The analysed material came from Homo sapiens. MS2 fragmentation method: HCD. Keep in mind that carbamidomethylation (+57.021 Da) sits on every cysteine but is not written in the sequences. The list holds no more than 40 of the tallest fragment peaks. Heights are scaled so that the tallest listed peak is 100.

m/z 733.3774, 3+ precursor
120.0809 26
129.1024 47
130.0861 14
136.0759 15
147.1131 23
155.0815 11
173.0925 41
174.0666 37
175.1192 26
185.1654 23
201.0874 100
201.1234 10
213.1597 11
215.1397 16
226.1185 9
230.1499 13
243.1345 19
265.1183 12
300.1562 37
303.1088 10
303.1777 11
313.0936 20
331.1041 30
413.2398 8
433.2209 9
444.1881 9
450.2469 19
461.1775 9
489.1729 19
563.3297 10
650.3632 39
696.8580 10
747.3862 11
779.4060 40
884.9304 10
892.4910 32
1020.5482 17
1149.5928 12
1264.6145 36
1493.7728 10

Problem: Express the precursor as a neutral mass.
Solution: In daltons, 2197.110, from (m/z − 1.00728) × 3.

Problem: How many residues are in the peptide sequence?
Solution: Number of residues: 18.

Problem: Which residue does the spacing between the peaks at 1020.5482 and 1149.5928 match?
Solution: The separation is 129.0446, consistent with glutamate (E) at residue mass 129.0426.

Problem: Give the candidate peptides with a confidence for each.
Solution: AEVLEYTKDEQLESLFQR
Reliability: 0.90
Other contenders: none close

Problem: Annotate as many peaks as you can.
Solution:
  175.1192 y1
  303.1777 y2
  450.2469 y3
  563.3297 y4
  650.3632 y5
  779.4060 y6
  892.4910 y7
  1020.5482 y8
  1149.5928 y9
  1264.6145 y10
  696.8580 y11^2
  1493.7728 y12
  747.3862 y12^2
  201.0874 b2
  300.1562 b3
  413.2398 b4
  433.2209 y3-NH3
  884.9304 y14-NH3^2
  173.0925 a2
  185.1654 int. VL-CO
  201.1234 int. SL
  213.1597 int. VL
  215.1397 int. LE-CO
  230.1499 int. TK
  243.1345 int. LE
  265.1183 int. YT
  120.0809 imm F
  136.0759 imm Y

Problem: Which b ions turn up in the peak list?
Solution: b2, b3 and b4.

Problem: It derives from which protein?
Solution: Eukaryotic translation initiation factor 2 subunit 1 (EIF2S1, P05198), residues 116 to 133.